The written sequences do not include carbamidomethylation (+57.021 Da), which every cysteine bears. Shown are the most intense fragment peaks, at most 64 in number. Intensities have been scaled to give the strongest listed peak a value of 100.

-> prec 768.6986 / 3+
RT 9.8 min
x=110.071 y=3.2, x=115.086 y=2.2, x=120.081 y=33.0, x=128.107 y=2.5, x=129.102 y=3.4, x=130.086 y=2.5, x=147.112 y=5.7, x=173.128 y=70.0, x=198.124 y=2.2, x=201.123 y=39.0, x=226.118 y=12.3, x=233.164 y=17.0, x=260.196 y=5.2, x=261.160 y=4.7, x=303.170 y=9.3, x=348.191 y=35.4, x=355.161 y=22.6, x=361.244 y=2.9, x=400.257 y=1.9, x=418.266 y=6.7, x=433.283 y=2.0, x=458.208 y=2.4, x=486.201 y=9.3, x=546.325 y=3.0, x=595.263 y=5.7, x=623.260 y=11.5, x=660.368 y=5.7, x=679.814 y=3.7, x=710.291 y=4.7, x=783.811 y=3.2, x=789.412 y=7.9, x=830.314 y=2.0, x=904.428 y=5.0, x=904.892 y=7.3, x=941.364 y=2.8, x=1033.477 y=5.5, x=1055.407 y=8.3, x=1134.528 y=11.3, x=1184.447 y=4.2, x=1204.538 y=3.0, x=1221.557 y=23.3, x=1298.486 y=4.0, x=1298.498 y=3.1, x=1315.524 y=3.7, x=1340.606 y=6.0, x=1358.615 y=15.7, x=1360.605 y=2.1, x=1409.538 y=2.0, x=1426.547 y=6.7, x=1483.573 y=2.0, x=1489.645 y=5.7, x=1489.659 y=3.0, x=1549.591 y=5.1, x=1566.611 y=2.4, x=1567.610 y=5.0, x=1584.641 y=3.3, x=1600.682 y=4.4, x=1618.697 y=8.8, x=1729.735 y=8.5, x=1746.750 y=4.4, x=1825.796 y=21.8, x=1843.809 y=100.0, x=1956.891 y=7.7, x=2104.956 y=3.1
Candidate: SIFIPQEMHSTEDENQGTIK [0.99]
Molecular formula: C98H154N26O36S | Mass error: -0.0 ppm | Share of listed intensity explained: 84% | Precursor neutral mass: 2303.074 Da | Stretches of unproven order: S1-I2
Peak assignments: 110.07 imm H | 120.08 imm F | 129.10 y1-18 | 130.09 y1-17 | 147.11 y1 | 173.13 a2 | 198.12 int PQ-28 | 201.12 b2 | 226.12 int PQ | 233.16 int IF-28 | 260.20 y2 | 261.16 int IF | 348.19 b3 | 355.16 int PQE | 361.24 y3 | 400.26 y4-18 | 418.27 y4 | 486.20 int PQEM | 546.33 y5 | 623.26 int PQEMH | 660.37 y6 | 679.81 y12^2 | 710.29 int PQEMHS | 789.41 y7 | 904.43 y8 | 1033.48 y9 | 1134.53 y10 | 1204.54 y11-17 | 1221.56 y11 | 1340.61 y12-18 | 1358.62 y12 | 1489.66 y13 | 1600.68 y14-18 | 1618.70 y14 | 1729.74 y15-17 | 1746.75 y15 | 1825.80 y16-18 | 1843.81 y16 | 1956.89 y17

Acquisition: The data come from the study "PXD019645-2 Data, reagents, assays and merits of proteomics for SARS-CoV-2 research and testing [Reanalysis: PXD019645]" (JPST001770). Cleavage enzyme: trypsin. Tandem mass spectra were obtained on Orbitrap Fusion Lumos.